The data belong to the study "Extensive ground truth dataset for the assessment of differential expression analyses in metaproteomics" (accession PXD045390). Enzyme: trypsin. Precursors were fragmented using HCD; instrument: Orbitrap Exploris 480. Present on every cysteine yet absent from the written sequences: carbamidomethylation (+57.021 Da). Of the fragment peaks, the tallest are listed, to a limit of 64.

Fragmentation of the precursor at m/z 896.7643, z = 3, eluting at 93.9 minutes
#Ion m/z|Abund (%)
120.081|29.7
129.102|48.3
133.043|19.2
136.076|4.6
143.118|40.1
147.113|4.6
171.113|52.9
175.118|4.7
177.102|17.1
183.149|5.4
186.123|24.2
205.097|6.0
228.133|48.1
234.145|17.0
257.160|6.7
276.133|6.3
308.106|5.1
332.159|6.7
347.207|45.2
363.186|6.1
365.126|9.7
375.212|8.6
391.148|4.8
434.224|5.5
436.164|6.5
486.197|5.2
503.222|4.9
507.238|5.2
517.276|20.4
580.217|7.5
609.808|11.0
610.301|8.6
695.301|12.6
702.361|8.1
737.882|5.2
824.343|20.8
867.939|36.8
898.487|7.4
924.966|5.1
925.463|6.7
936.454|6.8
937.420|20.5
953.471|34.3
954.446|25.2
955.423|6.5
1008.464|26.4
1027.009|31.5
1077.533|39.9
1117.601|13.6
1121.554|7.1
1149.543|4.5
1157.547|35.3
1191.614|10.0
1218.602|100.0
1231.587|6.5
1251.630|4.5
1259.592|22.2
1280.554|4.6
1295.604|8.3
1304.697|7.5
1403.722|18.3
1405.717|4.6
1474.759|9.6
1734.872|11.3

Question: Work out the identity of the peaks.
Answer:
147.113,y1
234.145,y2
363.186,y3
434.224,y4
695.301,y6
824.343,y7
937.420,y8
1008.464,y9
1121.554,y10
1218.602,y11
609.808,y11²⁺
1403.722,y13
702.361,y13²⁺
1474.759,y14
737.882,y14²⁺
1734.872,y16
867.939,y16²⁺
924.966,y17²⁺
953.471,y18²⁺
1027.009,y19²⁺
1077.533,y20²⁺
1157.547,y21²⁺
1259.592,y23²⁺
171.113,b2
228.133,b3
129.102,y1-H2O
143.118,a2
177.102,int(GF-CO)
186.123,int(GK)
205.097,int(GF)
257.160,int(AGK)
276.133,int(AGF)
308.106,int(FC)
332.159,int(PYA)
365.126,int(GFC)
436.164,int(AGFC)
517.276,int(PYAGK)
120.081,immonium F
133.043,immonium C(cam)
136.076,immonium Y
925.463,y17²⁺ iso1

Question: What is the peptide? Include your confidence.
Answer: VAGFCTFGNPYAGKPIAIECTAESK
Match probability: 99%

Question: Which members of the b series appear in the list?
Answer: b2 and b3.

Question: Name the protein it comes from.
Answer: Hypothetical exported protein (RL4095, Q1MBU9, Rhizobium johnstonii), residues 125 to 149; it is shared, with other genes numbering 15.

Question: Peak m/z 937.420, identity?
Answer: m/z 937.420 is y8: the last 8 residues (IECTAESK), charge 1+.

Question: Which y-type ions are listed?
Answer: y1, y2, y3, y4, y6, y7, y8, y9, y10, y11, y13, y14, y16, y17, y18, y19, y20, y21 and y23.